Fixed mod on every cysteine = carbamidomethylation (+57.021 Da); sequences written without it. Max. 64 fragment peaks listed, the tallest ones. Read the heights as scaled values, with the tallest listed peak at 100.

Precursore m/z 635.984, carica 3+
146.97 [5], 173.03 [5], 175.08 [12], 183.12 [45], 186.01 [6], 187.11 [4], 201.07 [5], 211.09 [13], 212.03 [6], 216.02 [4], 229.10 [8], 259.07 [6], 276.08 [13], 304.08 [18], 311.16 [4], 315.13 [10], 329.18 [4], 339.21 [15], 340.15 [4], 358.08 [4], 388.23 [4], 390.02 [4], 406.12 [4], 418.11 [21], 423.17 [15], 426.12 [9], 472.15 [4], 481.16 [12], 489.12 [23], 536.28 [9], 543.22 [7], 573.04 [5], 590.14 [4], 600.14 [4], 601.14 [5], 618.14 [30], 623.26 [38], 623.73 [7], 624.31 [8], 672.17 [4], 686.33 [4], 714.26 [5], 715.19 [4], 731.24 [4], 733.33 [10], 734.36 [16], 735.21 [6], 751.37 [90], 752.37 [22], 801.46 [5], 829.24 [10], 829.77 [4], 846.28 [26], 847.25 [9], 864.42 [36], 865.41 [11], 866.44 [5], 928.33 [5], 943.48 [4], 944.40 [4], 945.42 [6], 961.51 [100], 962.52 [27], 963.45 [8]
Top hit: [Carbamyl]-MENAELDVPIQSIFTR, probability 0.75; or none of these, probability 0.25
Measured neutral mass: 1904.930 Da
What each peak is: 175.08 = y1 +R | 276.08 = y2 +T | 423.17 = y3 +F | 536.28 = y4 +I | 623.26 = y5 +S | 751.37 = y6 +Q | 864.42 = y7 +I | 961.51 = y8 +P | 481.16 = y8^2 | 304.08 = b2 +[Carbamyl]-ME | 418.11 = b3 +N | 489.12 = b4 +A | 618.14 = b5 +E | 731.24 = b6 +L | 846.28 = b7 +D | 945.42 = b8 +V | 259.07 = y2-NH3 | 406.12 = y3-NH3 | 734.36 = y6-NH3 | 943.48 = y8-H2O | 600.14 = b5-H2O | 601.14 = b5-NH3 | 714.26 = b6-NH3 | 829.24 = b7-NH3 | 928.33 = b8-NH3 | 146.97 = a1 | 390.02 = a3 | 590.14 = a5 | 733.33 = y6-H2O or b13-H2O^2 | 735.21 = y6-NH3+i | 752.37 = y6+i | 847.25 = b7+i | 865.41 = y7+i | 962.52 = y8+i

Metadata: The peptides come from proteins digested with trypsin. MS2 fragmentation method: HCD. MS2 resolution: low (0.5 m/z tolerance).